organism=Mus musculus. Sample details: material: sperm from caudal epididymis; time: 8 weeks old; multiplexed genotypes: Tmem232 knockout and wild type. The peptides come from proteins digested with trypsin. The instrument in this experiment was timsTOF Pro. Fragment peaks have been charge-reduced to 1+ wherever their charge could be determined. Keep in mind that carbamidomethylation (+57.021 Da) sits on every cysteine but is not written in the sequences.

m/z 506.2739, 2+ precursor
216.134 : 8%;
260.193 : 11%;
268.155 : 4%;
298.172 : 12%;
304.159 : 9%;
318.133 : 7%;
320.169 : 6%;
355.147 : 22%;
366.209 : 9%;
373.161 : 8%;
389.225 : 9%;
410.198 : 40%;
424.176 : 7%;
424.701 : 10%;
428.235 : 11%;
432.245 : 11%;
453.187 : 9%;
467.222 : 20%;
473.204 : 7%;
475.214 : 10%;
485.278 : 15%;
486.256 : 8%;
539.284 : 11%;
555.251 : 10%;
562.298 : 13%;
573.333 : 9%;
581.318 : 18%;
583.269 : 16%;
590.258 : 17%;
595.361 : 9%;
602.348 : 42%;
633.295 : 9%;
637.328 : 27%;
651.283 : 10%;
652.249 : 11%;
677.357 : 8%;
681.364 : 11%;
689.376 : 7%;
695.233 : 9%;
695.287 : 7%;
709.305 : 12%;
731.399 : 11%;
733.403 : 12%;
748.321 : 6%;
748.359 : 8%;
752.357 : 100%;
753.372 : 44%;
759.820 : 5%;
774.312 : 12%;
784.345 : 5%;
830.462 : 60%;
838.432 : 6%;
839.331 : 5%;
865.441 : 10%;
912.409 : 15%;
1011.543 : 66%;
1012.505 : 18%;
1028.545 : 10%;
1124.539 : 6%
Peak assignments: no assignments
Putative peptide: none found
Measured neutral mass: 1010.533 Da